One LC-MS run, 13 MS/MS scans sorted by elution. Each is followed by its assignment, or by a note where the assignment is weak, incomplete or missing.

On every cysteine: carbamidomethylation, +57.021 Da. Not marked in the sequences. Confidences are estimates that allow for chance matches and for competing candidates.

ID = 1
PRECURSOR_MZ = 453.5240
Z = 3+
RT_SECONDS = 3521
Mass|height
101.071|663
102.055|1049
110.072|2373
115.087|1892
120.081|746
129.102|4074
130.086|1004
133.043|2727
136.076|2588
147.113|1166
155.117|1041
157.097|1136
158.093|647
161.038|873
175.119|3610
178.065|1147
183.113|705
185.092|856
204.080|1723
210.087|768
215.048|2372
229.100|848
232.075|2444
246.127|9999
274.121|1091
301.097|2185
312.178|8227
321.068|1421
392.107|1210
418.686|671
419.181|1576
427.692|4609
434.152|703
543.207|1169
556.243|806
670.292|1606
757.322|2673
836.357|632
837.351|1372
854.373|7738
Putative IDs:
- ACCIPSNEDHR: near certain
Peaks accounted for: 175.12 y1; 312.18 y2; 556.24 y4; 670.29 y5; 757.32 y6; 854.37 y7; 427.69 y7++; 232.08 b2; 392.11 b3; 158.09 y1-NH3; 836.36 y7-H2O; 837.35 y7-NH3; 418.69 y7-H2O++; 419.18 y7-NH3++; 204.08 a2; 157.10 int. PS-CO; 185.09 int. PS; 246.13 int. CI-CO; 274.12 int. CI; 321.07 int. CC; 434.15 int. CCI; 543.21 int. PSNED; 102.06 imm(E); 110.07 imm(H); 133.04 imm(C(cam))

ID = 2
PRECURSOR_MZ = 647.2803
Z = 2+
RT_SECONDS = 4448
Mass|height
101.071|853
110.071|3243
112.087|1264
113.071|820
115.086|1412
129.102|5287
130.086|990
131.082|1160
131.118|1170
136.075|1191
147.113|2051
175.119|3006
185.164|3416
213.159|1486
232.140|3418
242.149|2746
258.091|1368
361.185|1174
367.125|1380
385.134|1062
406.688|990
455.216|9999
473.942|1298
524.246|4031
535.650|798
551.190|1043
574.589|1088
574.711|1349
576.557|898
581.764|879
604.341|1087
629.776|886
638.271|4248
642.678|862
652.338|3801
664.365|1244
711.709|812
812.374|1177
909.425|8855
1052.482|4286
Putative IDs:
- [Gln->pyro-Glu]-QDGTPCKYEGR: near certain
Peaks accounted for: 175.12 y1; 232.14 y2; 361.19 y3; 524.25 y4; 652.34 y5; 812.37 y6; 406.69 y6++; 909.43 y7; 455.22 y7++; 385.13 b4; 367.13 b4-H2O; 638.27 prec-H2O++; 258.09 int. PC; 101.07 imm(Q); 112.09 imm(R-NH3); 136.08 imm(Y)

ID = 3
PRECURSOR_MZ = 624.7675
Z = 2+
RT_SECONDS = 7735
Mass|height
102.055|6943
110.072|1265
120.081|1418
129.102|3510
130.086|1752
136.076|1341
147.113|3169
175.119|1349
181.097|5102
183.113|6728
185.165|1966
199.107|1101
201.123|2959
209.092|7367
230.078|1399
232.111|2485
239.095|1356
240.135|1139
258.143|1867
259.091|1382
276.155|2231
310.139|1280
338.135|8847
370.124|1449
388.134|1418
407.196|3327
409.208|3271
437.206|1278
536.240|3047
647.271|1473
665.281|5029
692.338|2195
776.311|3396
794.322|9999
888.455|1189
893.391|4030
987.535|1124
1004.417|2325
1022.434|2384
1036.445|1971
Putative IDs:
- EPEVEEEMEK: near certain
Peaks accounted for: 147.11 y1; 276.16 y2; 407.20 y3; 536.24 y4; 665.28 y5; 794.32 y6; 893.39 y7; 1022.43 y8; 129.10 y1-H2O; 130.09 y1-NH3; 258.14 y2-H2O; 647.27 y5-H2O; 776.31 y6-H2O; 1004.42 y8-H2O; 209.09 b2-H2O; 338.14 b3-H2O; 437.21 b4-H2O; 102.06 a1; 199.11 a2; 259.09 int. EE; 370.12 int. EEE-H2O; 388.13 int. EEE

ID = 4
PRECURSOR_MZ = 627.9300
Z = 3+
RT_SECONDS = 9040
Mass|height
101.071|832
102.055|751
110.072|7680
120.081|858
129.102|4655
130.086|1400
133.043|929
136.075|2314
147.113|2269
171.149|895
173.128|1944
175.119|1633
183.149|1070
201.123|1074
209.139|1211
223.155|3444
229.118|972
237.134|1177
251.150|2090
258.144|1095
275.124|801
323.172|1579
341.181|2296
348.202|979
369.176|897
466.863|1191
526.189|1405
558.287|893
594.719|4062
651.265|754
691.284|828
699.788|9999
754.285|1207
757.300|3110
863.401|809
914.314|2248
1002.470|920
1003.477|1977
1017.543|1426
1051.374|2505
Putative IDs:
- [Gln->pyro-Glu]-QGSLDPLHHCGTCCEK: near certain
Peaks accounted for: 147.11 y1; 754.29 y6; 914.31 y7; 1051.37 y8; 526.19 y8++; 594.72 y9++; 651.27 y10++; 699.79 y11++; 757.30 y12++; 369.18 b4; 129.10 y1-H2O; 130.09 y1-NH3; 258.14 y2-H2O; 341.18 a4; 173.13 int. SL-CO; 201.12 int. SL; 223.16 int. LH-CO; 229.12 int. LD; 251.15 int. LH; 275.12 int. HH; 348.20 int. PLH; 101.07 imm(Q); 102.06 imm(E); 110.07 imm(H); 133.04 imm(C(cam))

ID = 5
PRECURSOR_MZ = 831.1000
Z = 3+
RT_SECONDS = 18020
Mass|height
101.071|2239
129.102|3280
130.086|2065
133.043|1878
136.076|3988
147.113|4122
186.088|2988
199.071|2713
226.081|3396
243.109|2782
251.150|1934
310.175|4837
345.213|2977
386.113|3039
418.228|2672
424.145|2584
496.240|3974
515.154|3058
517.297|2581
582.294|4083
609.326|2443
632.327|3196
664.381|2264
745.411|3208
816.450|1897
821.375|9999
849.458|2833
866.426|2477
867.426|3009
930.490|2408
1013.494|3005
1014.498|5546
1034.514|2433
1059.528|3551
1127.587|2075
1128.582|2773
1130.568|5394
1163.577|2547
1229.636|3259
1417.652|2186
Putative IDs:
- LHNVSLGQGQEVVAENALDVAAEK: near certain
Peaks accounted for: 147.11 y1; 418.23 y4; 517.30 y5; 632.33 y6; 745.41 y7; 816.45 y8; 930.49 y9; 1059.53 y10; 1130.57 y11; 1229.64 y12; 251.15 b2; 664.38 b6; 849.46 b8; 1163.58 b11; 582.29 b11++; 129.10 y1-H2O; 130.09 y1-NH3; 186.09 int. GQ; 243.11 int. GQG; 101.07 imm(Q)

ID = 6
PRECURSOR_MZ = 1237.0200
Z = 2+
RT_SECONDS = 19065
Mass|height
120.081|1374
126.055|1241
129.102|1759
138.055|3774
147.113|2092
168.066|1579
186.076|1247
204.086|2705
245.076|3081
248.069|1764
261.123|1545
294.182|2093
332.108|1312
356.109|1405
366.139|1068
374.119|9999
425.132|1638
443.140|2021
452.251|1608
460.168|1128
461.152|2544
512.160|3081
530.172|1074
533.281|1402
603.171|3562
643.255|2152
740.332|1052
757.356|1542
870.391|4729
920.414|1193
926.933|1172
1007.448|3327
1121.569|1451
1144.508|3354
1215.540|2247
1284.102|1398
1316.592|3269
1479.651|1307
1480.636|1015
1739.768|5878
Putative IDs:
- [Carbamyl]-SNESCLPYYTAHSYSSMSAFK: near certain
Peaks accounted for: 147.11 y1; 294.18 y2; 452.25 y4; 757.36 y7; 920.41 y8; 1007.45 y9; 1144.51 y10; 1215.54 y11; 1316.59 y12; 1479.65 y13; 740.33 y13++; 1739.77 y15; 870.39 y15++; 926.93 y16++; 129.10 y1-H2O; 248.07 int. SC; 261.12 int. PY; 120.08 imm(F)

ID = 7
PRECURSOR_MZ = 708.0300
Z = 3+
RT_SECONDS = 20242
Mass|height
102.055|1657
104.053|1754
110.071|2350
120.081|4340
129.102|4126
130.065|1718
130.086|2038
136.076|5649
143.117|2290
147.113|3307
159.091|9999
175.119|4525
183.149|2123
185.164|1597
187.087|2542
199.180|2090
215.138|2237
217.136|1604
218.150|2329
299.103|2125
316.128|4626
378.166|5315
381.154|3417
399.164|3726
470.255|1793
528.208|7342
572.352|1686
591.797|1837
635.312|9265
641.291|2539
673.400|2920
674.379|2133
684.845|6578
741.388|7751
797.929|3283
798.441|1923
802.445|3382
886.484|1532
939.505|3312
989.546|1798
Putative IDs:
- [Gln->pyro-Glu]-QTWEILVSNEHETQAVVR: very likely
Peaks accounted for: 175.12 y1; 572.35 y5; 673.40 y6; 802.45 y7; 939.51 y8; 470.26 y8++; 591.80 y10++; 635.31 y11++; 684.85 y12++; 741.39 y13++; 797.93 y14++; 399.16 b3; 528.21 b4; 641.29 b5; 381.15 b3-H2O; 316.13 int. WE; 102.06 imm(E); 110.07 imm(H); 159.09 imm(W)

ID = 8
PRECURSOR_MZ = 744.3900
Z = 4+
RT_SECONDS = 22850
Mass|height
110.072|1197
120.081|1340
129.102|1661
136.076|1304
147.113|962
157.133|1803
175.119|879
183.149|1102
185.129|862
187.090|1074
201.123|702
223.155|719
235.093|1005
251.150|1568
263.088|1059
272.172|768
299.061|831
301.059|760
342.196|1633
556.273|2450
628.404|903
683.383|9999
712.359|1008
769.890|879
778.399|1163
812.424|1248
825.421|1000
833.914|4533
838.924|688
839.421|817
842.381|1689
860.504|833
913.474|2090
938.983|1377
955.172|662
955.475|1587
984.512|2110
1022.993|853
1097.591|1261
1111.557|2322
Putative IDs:
- HLFEWELGVKPSDQPLLATEPSLNPR at M+1: very likely
Peaks accounted for: 175.12 y1; 272.17 y2; 683.38 y6; 342.20 y6++; 812.42 y7; 913.47 y8; 984.51 y9; 1097.59 y10; 251.15 b2; 842.38 b6; 955.48 b7; 1111.56 b9; 769.89 b13++; 833.91 b14++; 938.98 b16++; 223.16 a2; 157.13 int. LA-CO; 185.13 int. LA; 201.12 int. SL; 110.07 imm(H); 120.08 imm(F)

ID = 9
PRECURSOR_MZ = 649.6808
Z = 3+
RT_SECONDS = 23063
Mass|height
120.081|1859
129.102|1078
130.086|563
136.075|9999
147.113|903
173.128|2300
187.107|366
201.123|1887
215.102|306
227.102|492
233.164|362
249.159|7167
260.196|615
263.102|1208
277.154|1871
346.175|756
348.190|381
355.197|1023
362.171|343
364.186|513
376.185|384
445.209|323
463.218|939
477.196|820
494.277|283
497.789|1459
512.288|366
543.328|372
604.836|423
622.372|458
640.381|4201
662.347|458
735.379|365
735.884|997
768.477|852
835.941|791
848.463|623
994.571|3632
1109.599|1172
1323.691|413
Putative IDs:
- YLSLFDVDPEKPPWLK: near certain
Peaks accounted for: 147.11 y1; 260.20 y2; 543.33 y4; 640.38 y5; 768.48 y6; 994.57 y8; 497.79 y8++; 1109.60 y9; 604.84 y10++; 1323.69 y11; 662.35 y11++; 735.88 y12++; 835.94 y14++; 277.15 b2; 364.19 b3; 129.10 y1-H2O; 130.09 y1-NH3; 346.18 b3-H2O; 249.16 a2; 173.13 int. LS-CO; 187.11 int. DV-CO; 201.12 int. LS; 215.10 int. DV; 227.10 int. PE; 263.10 int. FD; 348.19 int. SLF; 355.20 int. PEK; 362.17 int. FDV; 376.19 int. LFD; 463.22 int. SLFD; 477.20 int. FDVD; 494.28 int. PPWL; 735.38 int. PEKPPW; 120.08 imm(F); 136.08 imm(Y)

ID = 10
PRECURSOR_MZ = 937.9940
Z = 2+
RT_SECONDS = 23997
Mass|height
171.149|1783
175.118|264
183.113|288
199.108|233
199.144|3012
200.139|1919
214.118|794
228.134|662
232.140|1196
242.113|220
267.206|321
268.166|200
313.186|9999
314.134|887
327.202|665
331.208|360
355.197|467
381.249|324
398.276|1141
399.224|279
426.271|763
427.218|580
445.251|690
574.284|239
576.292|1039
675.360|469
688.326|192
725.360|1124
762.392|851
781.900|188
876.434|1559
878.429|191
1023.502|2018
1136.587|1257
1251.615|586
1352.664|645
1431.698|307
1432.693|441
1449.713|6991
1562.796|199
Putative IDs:
- VVNLPTDLFNSVMNVGR: near certain
Peaks accounted for: 175.12 y1; 232.14 y2; 331.21 y3; 445.25 y4; 576.29 y5; 675.36 y6; 762.39 y7; 876.43 y8; 1023.50 y9; 1136.59 y10; 1251.62 y11; 1352.66 y12; 1449.71 y13; 725.36 y13++; 1562.80 y14; 781.90 y14++; 199.14 b2; 313.19 b3; 426.27 b4; 1431.70 y13-H2O; 1432.69 y13-NH3; 171.15 a2; 398.28 a4; 199.11 int. PT; 200.14 int. NL-CO; 214.12 int. VN; 228.13 int. NL; 314.13 int. PTD; 327.20 int. VNL; 427.22 int. LPTD; 574.28 int. PTDLF; 688.33 int. PTDLFN

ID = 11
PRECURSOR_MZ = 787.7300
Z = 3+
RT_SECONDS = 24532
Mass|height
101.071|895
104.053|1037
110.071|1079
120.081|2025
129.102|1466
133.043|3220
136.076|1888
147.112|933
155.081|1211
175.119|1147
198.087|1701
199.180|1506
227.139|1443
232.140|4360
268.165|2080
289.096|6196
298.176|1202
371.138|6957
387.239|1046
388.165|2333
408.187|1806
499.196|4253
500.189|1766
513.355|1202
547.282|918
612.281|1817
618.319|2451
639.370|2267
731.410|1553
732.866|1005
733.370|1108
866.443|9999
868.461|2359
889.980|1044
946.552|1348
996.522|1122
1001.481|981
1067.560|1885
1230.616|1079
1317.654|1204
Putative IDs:
- QVCQLPGLFSYAQHIASIDGR at M+1: toss-up
- QVCQ[Deamidated]LPGLFSYAQHIASIDGR: long shot
- Q[Deamidated]VCQLPGLFSYAQHIASIDGR: long shot
Peaks accounted for under the best match: 175.12 y1; 232.14 y2; 547.28 y5; 618.32 y6; 731.41 y7; 868.46 y8; 996.52 y9; 1067.56 y10; 1230.62 y11; 1317.65 y12; 732.87 y13++; 866.44 y16++; 388.17 b3; 371.14 b3-NH3; 499.20 b4-NH3; 612.28 b5-NH3; 101.07 a1; 155.08 int. PG; 268.17 int. LPG; 289.10 int. CQ; 110.07 imm(H); 120.08 imm(F); 133.04 imm(C(cam)); 136.08 imm(Y); 733.37 y13++ isotope

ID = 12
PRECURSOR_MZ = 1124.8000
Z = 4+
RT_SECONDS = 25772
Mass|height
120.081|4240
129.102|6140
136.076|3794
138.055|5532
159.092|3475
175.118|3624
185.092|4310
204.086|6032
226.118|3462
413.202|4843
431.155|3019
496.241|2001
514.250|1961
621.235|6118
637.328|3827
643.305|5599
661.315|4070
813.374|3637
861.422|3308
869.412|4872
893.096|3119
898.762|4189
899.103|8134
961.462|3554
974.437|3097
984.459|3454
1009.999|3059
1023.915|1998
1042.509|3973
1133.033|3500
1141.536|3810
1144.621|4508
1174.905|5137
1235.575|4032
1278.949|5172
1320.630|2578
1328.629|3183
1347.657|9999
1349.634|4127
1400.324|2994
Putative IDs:
- SPIDTFPTDPIKESSWPQGFGQLTQLGMEQHYELGEYIR at M+1: very likely
Peaks accounted for: 175.12 y1; 637.33 y5; 1042.51 y8; 869.41 y14++; 1133.03 y19++; 1347.66 y23++; 898.76 y23+++; 1278.95 y33+++; 185.09 b2; 413.20 b4; 514.25 b5; 661.32 b6; 974.44 b9; 496.24 b5-H2O; 643.31 b6-H2O; 226.12 int. PQ; 120.08 imm(F); 136.08 imm(Y); 159.09 imm(W); 899.10 y23+++ isotope

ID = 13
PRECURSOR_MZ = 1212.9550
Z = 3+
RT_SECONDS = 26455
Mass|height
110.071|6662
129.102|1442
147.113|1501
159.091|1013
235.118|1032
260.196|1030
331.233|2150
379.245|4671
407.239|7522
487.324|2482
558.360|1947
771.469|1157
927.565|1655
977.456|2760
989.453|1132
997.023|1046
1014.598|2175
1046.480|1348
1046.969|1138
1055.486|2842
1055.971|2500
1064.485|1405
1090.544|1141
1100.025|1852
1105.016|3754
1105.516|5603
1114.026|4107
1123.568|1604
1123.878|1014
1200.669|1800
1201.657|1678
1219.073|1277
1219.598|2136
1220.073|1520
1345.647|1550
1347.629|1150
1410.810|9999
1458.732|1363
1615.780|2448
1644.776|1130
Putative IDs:
- LGVHPTSCHGWIIGEHGDSSVPLWSGVNVAGVALK: near certain
Peaks accounted for: 147.11 y1; 260.20 y2; 331.23 y3; 487.32 y5; 558.36 y6; 771.47 y8; 927.57 y10; 1014.60 y11; 1200.67 y12; 1410.81 y14; 997.02 y20++; 1615.78 y31++; 407.24 b4; 989.45 b9; 1046.48 b10; 1345.65 b12; 1458.73 b13; 1644.78 b15; 977.46 b18++; 1064.49 b20++; 1114.03 b21++; 1219.07 b23++; 129.10 y1-H2O; 1055.49 b20-H2O++; 1105.02 b21-H2O++; 379.25 a4; 235.12 int. HP; 110.07 imm(H); 159.09 imm(W); 1105.52 b21-H2O++ isotope

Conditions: Source organism: Homo sapiens. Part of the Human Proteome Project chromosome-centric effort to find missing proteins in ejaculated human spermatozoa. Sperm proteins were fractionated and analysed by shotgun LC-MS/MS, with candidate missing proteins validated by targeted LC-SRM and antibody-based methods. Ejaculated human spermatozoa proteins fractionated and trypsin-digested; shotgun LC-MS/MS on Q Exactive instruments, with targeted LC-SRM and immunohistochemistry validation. Sample details: material: ejaculated spermatozoa. The protease here was trypsin. Fragmentation = HCD.